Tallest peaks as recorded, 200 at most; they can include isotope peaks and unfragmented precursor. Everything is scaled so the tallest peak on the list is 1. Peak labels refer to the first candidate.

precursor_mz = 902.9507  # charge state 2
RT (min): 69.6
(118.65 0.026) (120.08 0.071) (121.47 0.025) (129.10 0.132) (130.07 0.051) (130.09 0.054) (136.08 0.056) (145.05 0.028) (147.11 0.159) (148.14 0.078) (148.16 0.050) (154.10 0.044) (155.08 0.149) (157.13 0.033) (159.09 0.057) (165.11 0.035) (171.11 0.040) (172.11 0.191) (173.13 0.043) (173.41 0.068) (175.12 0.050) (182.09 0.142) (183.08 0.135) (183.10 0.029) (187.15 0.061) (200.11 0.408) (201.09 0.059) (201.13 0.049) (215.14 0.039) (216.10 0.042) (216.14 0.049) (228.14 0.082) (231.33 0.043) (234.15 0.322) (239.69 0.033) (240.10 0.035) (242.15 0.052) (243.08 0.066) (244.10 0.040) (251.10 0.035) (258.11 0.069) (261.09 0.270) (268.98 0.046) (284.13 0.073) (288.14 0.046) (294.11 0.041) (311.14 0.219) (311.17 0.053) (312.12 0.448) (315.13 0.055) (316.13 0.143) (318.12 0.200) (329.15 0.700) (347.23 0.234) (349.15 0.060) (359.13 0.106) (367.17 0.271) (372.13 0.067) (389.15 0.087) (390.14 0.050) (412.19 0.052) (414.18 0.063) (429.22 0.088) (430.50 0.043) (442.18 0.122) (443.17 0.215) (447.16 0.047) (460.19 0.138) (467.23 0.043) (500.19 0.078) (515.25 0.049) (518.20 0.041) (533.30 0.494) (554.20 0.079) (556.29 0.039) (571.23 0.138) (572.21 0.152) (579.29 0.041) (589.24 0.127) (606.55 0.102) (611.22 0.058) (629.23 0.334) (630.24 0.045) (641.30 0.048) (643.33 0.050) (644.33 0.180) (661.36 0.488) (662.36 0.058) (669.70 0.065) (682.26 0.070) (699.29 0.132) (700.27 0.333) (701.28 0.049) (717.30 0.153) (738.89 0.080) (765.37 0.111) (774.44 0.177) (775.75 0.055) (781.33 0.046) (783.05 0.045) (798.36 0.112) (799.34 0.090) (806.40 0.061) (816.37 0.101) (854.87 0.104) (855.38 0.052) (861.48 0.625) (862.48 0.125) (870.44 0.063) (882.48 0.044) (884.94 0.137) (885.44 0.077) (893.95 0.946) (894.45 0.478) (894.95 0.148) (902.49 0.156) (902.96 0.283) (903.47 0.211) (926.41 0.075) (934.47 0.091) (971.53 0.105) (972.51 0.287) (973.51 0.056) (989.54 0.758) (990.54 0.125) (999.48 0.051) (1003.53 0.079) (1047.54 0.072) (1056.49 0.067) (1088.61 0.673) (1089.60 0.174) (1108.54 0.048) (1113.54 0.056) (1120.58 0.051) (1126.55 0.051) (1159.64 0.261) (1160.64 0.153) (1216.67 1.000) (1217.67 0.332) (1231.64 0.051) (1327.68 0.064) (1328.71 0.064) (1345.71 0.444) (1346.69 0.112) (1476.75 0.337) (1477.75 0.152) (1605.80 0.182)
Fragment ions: y1-H2O = 129.10, y1-NH3 = 130.09, y1 = 147.11, internal-AV = 171.11, a2 = 172.11, internal-SI-CO = 173.13, b2-H2O = 182.09, b2-NH3 = 183.08, b2-H2O M+1 = 183.10, b2 = 200.11, internal-AE = 201.09, internal-SI = 201.13, internal-QS = 216.10, y2-H2O = 216.14, internal-VQ = 228.14, y2 = 234.15, internal-EGA-H2O = 240.10, internal-IQ = 242.15, internal-EM-H2O = 243.08, internal-EGA = 258.11, internal-EM = 261.09, b3-H2O = 311.14, b3-NH3 = 312.12, internal-QGE = 315.13, internal-MEG = 318.12, b3 = 329.15, y3 = 347.23, internal-EME-H2O = 372.13, internal-MEGA = 389.15, internal-EME = 390.14, b4-H2O = 442.18, b4-NH3 = 443.17, internal-EMEG = 447.16, b4 = 460.19, y5 = 533.30, b5-H2O = 571.23, b5-NH3 = 572.21, b5 = 589.24, b6-NH3 = 629.23, b6-NH3 M+1 = 630.24, y6-NH3 = 644.33, y6 = 661.36, y6 M+1 = 662.36, b7-H2O = 699.29, b7-NH3 = 700.27, b7-NH3 M+1 = 701.28, b7 = 717.30, y7 = 774.44, b8-H2O = 798.36, b8-NH3 = 799.34, b8 = 816.37, y8 = 861.48, y8 M+1 = 862.48, precursor-H2O^2 = 893.95, precursor-H2O^2 M+1 = 894.45, precursor-H2O^2 M+2 = 894.95, b9-H2O = 926.41, y9-H2O = 971.53, y9-NH3 = 972.51, y9-NH3 M+1 = 973.51, y9 = 989.54, y9 M+1 = 990.54, y10 = 1088.61, y10 M+1 = 1089.60, y11 = 1159.64, y11 M+1 = 1160.64, y12 = 1216.67, y12 M+1 = 1217.67, y13 = 1345.71, y14 = 1476.75, y14 M+1 = 1477.75, y15 = 1605.80
ID: QAEMEGAVQSIQGELSK (confident)
Monoisotopic mass: 1803.8673 Da
Share of listed intensity explained: 75%
Backbone bonds with an ion: 14 of 16

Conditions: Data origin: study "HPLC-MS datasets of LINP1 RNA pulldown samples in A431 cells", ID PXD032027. The sample was obtained from Homo sapiens. RNA pulldown with the long noncoding RNA LINP1 was used to identify proteins binding LINP1 in A431 cutaneous squamous cell carcinoma cells, with EGFP RNA pulldown as a control for non-specific binding. The study links LINP1 to eIF2α and the unfolded protein response. The sample: strain: A431; extract: RNA pulldown, in-gel tryptic digest. The peptides come from proteins digested with trypsin. Spectra were recorded on Orbitrap Fusion using HCD fragmentation.